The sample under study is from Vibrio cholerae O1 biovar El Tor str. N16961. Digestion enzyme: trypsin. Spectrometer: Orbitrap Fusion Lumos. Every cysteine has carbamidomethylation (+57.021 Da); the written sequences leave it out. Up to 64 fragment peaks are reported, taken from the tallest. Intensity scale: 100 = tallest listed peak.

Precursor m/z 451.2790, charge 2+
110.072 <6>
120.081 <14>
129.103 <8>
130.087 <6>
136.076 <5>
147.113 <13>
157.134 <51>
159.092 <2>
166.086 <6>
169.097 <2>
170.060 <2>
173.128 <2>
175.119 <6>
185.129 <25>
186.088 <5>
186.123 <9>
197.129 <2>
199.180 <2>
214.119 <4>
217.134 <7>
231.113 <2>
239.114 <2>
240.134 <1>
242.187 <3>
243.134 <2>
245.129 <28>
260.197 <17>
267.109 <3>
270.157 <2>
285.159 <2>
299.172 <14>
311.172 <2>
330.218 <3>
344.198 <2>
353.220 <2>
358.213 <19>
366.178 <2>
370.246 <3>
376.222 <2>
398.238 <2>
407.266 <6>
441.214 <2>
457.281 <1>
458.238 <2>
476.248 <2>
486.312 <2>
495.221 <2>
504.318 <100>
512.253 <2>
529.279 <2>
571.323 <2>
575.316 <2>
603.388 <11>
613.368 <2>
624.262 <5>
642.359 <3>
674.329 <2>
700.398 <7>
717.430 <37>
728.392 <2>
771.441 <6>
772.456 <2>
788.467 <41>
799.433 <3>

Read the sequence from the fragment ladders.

The neutral mass calculated from the precursor m/z 451.2790 and charge 2+ is 900.543 Da.

y series, reading in from the C-terminus, initial value water plus a proton (19.018):
y1 147.113: +128.095 = K
y2 260.197: +113.084 = L/I
y3 407.266: +147.069 = F
y4 504.318: +97.052 = P
y5 603.388: +99.070 = V
y6 717.430: +114.042 = N
y7 788.467: +71.037 = A
Taking the last y ion from MH+ leaves 113.08 = L/I

Start at 1.007 (a proton) and follow the b series from the N-terminus:
b2 185.129: +184.122 = possibly A + L/I
b3 299.172: +114.043 = N
b4 398.238: +99.066 = V
b6 642.359: +244.121 = possibly F + P, or L/I + M
From the final b ion to the full peptide (MH+, water subtracted): 241.18 = possibly K + L/I

Sequence matched: LANVPFIK (theoretical mass 900.543 Da). The steps do not tell L from I, so the letters chosen there are not shown by the ladders.

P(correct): 0.99
Matched peaks:
ion	m/z
imm. F	120.081
y1-H2O+	129.103
y1-NH3+	130.087
y1+	147.113
a2+	157.134
b2+	185.129
int(AN)	186.088
int(NV-CO)	186.123
int(VP)	197.129
int(NV)	214.119
int(PF-CO)	217.134
y2-H2O+	242.187
int(PF)	245.129
y2+	260.197
b3+	299.172
int(NVP)	311.172
int(VPF)	344.198
int(PFI)	358.213
a4+	370.246
b4+	398.238
y3+	407.266
int(VPFI)	457.281
int(NVPF)	458.238
y4+	504.318
y5+	603.388
b6+	642.359
y6-NH3+	700.398
y6+	717.430
y7-NH3+	771.441
y7+	788.467